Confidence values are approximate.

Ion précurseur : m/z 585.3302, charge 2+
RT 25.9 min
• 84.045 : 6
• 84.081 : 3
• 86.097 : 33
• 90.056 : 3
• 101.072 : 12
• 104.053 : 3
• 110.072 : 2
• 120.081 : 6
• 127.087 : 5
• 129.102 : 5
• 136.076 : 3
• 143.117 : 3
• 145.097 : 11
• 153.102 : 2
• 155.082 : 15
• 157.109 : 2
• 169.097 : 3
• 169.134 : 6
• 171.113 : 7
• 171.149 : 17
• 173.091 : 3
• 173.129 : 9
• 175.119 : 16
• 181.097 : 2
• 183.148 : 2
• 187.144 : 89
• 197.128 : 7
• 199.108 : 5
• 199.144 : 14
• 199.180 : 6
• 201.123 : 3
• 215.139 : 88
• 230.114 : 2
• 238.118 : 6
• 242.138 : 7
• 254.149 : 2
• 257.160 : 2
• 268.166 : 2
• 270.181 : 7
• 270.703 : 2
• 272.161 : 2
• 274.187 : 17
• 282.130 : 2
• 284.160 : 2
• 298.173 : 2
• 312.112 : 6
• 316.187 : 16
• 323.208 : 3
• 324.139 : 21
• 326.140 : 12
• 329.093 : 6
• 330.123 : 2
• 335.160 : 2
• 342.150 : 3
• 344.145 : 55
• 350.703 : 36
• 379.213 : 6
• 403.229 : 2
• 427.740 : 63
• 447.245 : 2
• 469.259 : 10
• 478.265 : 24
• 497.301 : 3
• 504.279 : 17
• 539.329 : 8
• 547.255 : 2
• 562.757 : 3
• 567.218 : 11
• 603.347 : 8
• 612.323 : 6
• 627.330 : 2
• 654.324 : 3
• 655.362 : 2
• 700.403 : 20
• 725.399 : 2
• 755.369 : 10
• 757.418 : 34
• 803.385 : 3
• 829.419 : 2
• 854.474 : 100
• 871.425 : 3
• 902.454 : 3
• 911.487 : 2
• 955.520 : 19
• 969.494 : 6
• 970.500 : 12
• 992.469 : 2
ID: TLTPGPVTEVR (very high)
Mods: none; Error: +0.6 ppm; Matched intensity: 67%; Source protein: Right handed beta helix domain-containing protein (MXAN_1632, Q1DBT9); Protein positions: 93-103
Identified fragments: 84.05 -> E-H2O immonium; 86.10 -> L/I immonium; 127.09 -> internal-PG-CO; 155.08 -> internal-PG; 157.11 -> y1-H2O; 171.11 -> internal-TP-CO; 173.13 -> internal-VT-CO; 175.12 -> y1; 181.10 -> internal-TP-H2O; 187.14 -> a2; 197.13 -> b2-H2O; 199.11 -> internal-TP; 201.12 -> internal-VT; 215.14 -> b2; 254.15 -> internal-GPV; 257.16 -> y2-NH3; 274.19 -> y2; 298.17 -> b3-H2O; 316.19 -> b3; 350.70 -> y6(2+); 379.21 -> y7(2+); 403.23 -> y3; 427.74 -> y8(2+); 469.26 -> y9-H2O(2+); 478.27 -> y9(2+); 504.28 -> y4; 603.35 -> y5; 700.40 -> y6; 757.42 -> y7; 854.47 -> y8; 955.52 -> y9

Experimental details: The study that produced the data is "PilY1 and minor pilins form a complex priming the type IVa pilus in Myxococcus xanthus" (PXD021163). Sampled organism(s): Myxococcus xanthus DK 1622. Enzyme used for proteolysis: trypsin. The spectra were recorded on Q Exactive.